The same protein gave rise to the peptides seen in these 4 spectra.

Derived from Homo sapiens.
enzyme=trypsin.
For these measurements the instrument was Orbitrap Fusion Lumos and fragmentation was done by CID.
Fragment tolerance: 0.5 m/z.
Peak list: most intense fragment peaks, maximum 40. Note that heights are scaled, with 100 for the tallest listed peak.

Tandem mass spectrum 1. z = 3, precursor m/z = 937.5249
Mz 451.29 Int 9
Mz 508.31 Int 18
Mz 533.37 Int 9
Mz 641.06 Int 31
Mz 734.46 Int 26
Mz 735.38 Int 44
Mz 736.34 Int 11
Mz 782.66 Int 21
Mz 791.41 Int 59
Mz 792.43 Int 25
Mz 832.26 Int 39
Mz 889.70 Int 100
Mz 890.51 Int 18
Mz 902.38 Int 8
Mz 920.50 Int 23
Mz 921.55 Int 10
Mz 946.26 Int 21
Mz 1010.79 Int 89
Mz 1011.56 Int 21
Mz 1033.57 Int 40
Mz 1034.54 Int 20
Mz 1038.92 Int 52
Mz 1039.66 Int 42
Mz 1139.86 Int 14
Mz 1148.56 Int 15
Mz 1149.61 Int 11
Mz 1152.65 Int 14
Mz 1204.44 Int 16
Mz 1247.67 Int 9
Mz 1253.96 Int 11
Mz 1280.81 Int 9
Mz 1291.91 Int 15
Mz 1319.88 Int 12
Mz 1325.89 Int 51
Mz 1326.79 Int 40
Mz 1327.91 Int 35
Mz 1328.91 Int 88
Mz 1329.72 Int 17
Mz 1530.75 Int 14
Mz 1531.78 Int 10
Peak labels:
y_1 451.29
y_2 508.31
b_2 533.37
b_6^2 641.06
y_4 734.46
b_4 735.38
b_4 13C 736.34
b_9^2 782.66
y_5 791.41
y_5 13C 792.43
b_10^2 832.26
b_11^2 889.70
y_6-18 902.38
y_6 920.50
y_6 13C 921.55
b_12^2 946.26
b_13^2 1010.79
y_7 1033.57
y_7 13C 1034.54
y_14^2 or b_14^2 1038.92
y_16^2 1139.86
y_8 1148.56
y_8 13C 1149.61
y_17^2 1204.44
y_9 1247.67
b_6 1280.81
y_12 1530.75
y_12 13C 1531.78
Match: (+304.21)-VESDLK(+304.21)GPEVDIEGPEGK(+304.21)
Assignment confidence: firm

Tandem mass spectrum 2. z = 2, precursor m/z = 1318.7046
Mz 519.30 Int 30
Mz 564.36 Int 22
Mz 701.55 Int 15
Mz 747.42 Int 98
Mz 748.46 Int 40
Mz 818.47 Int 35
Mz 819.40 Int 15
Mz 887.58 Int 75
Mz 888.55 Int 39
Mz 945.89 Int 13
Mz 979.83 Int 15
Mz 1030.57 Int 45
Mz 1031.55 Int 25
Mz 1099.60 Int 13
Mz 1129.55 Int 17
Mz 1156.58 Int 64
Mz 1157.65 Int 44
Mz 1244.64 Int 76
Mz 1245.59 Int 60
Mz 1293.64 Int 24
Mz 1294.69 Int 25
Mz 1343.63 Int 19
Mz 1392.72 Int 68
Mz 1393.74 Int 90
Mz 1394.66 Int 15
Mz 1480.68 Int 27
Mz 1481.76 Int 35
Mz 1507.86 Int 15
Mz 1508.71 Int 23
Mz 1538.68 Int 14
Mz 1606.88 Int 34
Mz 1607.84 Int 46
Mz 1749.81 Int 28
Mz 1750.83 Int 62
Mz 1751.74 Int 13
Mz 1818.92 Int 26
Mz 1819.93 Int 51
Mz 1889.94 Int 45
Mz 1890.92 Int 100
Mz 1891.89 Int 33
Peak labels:
b_2 519.30
y_2 564.36
y_3 701.55
b_4 747.42
b_4 13C 748.46
b_5 818.47
b_5 13C 819.40
y_4 887.58
y_4 13C 888.55
y_14^2 945.89
b_7 1030.57
b_7 13C 1031.55
y_6 1099.60
b_8 1129.55
y_7 1156.58
y_7 13C 1157.65
b_9 1244.64
b_9 13C 1245.59
y_8 1293.64
b_10 1343.63
y_9 1392.72
b_11 1480.68
y_10 1507.86
y_11 1606.88
b_14 1749.81
y_13 1818.92
y_14 1889.94
Match: (+304.21)-VDIDAPDVDVHGPDWHLK(+304.21)
Assignment confidence: firm

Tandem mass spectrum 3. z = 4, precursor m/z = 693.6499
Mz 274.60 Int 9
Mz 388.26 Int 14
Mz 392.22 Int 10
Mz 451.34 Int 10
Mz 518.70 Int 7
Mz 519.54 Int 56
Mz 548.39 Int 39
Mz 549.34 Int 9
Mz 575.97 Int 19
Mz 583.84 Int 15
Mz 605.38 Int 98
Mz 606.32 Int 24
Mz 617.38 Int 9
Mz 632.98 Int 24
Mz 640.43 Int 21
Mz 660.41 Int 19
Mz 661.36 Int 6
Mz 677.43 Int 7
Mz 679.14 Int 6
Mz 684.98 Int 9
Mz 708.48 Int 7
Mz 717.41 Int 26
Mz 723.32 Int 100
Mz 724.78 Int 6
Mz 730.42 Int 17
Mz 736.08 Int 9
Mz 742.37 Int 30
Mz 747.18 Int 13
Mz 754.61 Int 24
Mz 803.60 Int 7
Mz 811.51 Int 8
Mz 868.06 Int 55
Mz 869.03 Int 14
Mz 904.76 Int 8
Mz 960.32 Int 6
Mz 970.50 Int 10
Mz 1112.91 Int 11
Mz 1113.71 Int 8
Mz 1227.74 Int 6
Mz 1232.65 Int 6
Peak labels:
y_2^2 274.60
b_1 392.22
y_1 451.34
y_4^2 519.54
y_2 548.39
y_2 13C 549.34
y_5^2 575.97
b_8^2 583.84
y_3 605.38
y_3 13C 606.32
b_3 617.38
y_6^2 632.98
b_9^2 640.43
b_4 730.42
y_8^2 747.18
b_11^2 754.61
y_9^2 803.60
b_12^2 811.51
b_13^2 868.06
y_11^2 904.76
b_15^2 1112.91
Match: (+304.21)-SPQISM(+15.99)SDIDLNLK(+304.21)GPK(+304.21)
Assignment confidence: firm

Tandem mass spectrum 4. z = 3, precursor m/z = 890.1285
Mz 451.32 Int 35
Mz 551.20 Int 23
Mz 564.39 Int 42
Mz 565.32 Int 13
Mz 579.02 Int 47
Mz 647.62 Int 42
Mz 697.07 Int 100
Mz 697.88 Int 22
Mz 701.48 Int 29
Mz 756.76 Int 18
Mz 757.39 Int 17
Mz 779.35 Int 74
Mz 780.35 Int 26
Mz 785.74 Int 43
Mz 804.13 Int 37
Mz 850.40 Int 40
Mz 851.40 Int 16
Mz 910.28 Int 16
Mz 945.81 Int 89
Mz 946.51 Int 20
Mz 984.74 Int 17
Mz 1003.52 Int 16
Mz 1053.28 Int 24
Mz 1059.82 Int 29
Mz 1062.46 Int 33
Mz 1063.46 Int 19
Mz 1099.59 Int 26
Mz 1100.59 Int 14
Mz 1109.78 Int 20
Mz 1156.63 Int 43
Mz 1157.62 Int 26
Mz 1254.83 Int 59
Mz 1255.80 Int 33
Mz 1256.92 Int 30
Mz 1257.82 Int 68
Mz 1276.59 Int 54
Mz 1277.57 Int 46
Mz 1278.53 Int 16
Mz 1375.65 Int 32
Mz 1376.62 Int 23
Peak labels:
y_1 451.32
b_2 551.20
y_2 564.39
y_2 13C 565.32
y_7^2 579.02
y_8^2 647.62
y_9^2 697.07
y_3 701.48
b_11^2 756.76
b_4 779.35
b_4 13C 780.35
b_12^2 785.74
y_11^2 804.13
b_5 850.40
b_5 13C 851.40
y_13^2 910.28
y_14^2 945.81
b_15^2 984.74
b_16^2 1053.28
y_16^2 1059.82
b_7 1062.46
b_7 13C 1063.46
y_6 1099.59
y_6 13C 1100.59
b_17^2 1109.78
y_7 1156.63
y_7 13C 1157.62
b_9 1276.59
b_9 13C 1277.57
b_10 1375.65
b_10 13C 1376.62
Match: (+304.21)-MDIDAPDVDVHGPDWHLK(+304.21)
Assignment confidence: firm

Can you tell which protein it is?
Neuroblast differentiation-associated protein AHNAK (AHNAK, Q09666).